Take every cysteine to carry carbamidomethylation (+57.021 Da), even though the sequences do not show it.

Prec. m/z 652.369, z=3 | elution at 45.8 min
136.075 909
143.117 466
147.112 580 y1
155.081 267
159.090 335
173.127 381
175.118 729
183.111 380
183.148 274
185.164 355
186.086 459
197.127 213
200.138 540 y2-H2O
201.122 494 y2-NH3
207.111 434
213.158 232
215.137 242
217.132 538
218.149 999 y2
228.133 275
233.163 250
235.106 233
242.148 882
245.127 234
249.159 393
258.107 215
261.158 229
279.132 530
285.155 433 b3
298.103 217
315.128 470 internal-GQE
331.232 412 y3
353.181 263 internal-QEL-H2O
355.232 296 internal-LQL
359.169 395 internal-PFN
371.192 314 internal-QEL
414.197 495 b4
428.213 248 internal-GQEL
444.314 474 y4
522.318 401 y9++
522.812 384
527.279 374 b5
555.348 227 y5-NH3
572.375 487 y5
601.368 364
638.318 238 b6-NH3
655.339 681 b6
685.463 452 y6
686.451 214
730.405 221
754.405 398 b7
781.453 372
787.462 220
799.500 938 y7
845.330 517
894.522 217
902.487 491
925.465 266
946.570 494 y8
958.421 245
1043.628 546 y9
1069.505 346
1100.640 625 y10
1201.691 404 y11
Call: VGQELQVTGPFNLQLIAK (confidence 99%)
Modified residues: none
Elemental formula: C89H147N23O26
Theoretical neutral mass: 1954.0888 Da
Matched intensity: 48%
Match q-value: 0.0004
Taxon: Homo sapiens
Neutral mass: 1954.085 Da
Termini: one end was not made by the enzyme

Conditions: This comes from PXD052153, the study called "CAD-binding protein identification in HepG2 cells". The analysed material came from Homo sapiens. The sample: strain: HepG2; material: cell lysate; genotype: stable expression of FLAG-tagged CAD; treatment: pull-down with bait FLAG-CAD; extract: anti-FLAG M2 affinity purification, on-bead tryptic digest. Digestion enzyme: trypsin. Mass spectrometer: Q Exactive. Fragmentation method: HCD.